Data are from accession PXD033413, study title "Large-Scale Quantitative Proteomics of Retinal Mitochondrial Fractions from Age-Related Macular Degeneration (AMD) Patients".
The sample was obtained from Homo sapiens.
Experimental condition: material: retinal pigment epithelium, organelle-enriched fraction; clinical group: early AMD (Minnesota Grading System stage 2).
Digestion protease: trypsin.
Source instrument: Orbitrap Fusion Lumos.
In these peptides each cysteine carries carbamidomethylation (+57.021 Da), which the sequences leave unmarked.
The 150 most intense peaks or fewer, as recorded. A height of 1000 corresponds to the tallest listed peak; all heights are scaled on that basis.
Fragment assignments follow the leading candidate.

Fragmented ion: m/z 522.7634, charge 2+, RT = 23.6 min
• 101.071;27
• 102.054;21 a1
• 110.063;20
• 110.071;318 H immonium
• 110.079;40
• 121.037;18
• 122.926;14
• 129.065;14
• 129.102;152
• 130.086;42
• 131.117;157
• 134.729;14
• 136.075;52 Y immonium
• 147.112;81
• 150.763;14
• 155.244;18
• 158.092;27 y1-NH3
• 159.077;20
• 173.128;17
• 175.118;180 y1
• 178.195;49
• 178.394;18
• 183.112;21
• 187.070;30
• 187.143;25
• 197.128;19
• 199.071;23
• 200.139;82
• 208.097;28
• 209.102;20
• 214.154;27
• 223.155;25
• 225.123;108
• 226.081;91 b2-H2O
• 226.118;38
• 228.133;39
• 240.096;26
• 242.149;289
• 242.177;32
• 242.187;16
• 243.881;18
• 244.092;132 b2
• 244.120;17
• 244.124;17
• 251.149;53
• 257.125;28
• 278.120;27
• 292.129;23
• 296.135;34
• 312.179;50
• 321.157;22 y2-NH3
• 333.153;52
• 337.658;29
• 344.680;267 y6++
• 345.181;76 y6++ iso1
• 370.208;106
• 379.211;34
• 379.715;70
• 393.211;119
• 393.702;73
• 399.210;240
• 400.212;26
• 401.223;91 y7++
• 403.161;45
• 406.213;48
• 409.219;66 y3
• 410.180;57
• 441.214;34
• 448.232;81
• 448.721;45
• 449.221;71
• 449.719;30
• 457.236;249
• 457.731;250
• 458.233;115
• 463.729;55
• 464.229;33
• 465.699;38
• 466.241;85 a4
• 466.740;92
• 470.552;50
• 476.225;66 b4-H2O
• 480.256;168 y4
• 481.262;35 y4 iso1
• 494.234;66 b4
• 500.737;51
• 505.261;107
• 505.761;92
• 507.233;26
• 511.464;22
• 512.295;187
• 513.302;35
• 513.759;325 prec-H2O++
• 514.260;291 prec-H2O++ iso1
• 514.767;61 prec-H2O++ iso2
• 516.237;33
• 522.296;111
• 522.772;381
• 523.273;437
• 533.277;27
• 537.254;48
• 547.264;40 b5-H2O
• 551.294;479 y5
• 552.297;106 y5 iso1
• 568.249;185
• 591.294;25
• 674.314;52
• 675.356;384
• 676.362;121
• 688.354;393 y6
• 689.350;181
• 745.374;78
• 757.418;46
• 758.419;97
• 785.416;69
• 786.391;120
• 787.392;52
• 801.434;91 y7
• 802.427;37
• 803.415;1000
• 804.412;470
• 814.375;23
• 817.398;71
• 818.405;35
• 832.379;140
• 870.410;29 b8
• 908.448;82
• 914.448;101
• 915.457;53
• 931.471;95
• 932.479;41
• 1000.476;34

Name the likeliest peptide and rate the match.
ENLHAAAYR (near certain)

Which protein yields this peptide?
Cytochrome b-c1 complex subunit 2, mitochondrial (UQCRC2, P22695), residues 175 to 183.

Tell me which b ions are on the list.
b2, b4 and b8.

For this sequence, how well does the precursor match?
The mass error is -2.5 ppm, as the calculated m/z is 522.7647.